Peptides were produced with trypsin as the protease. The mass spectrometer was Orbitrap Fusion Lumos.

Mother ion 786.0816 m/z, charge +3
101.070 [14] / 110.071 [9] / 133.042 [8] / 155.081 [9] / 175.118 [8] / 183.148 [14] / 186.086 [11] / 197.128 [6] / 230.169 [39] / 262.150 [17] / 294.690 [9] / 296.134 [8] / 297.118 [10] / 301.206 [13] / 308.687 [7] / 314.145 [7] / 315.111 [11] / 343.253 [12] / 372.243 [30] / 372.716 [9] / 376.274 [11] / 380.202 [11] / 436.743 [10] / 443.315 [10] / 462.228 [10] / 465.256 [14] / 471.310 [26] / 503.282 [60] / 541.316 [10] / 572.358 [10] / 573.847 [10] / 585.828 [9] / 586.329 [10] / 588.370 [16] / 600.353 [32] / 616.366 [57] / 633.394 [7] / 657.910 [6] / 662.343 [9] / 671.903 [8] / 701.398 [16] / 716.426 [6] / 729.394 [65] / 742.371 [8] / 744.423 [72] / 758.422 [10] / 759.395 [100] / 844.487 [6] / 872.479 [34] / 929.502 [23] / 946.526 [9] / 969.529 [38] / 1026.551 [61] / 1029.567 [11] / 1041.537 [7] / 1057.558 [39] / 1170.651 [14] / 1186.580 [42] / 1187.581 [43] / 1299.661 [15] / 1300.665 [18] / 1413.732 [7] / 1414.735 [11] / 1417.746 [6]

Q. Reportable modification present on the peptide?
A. Yes, report a TMT 6/10/11-plex tag on the N-terminus, carbamidomethylation on C2 and carbamidomethylation on C9.

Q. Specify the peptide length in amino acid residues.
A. It has 19 residues.

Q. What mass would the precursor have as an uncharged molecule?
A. The expression (m/z − 1.00728) × 3 evaluates to 2355.223 Da.

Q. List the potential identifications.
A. (+229.16)-LC(+57.02)IQQGQLC(+57.02)GPLPSLAESR [almost certain]

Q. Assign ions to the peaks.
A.
- 101.070: imm(Q)
- 133.042: imm(C(cam))
- 155.081: int GP
- 175.118: y1
- 186.086: int QG
- 230.169: cleaved tag
- 262.150: y2
- 314.145: int QQG
- 315.111: int C(+57.02)GP
- 343.253: b1
- 380.202: y7²⁺
- 436.743: y8²⁺
- 462.228: y4
- 503.282: b2
- 588.370: a3
- 616.366: b3
- 662.343: y6
- 716.426: a4
- 742.371: y7-NH3
- 744.423: b4
- 759.395: y7
- 844.487: a5
- 872.479: b5
- 929.502: b6
- 969.529: y9
- 1026.551: y10
- 1029.567: a7
- 1057.558: b7
- 1170.651: b8
- 1186.580: y11
- 1187.581: y11 M+1
- 1299.661: y12
- 1300.665: y12 M+1

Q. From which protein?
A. Nicotinate phosphoribosyltransferase (NAPRT, A0ABI7VUL0), residues 476 to 494.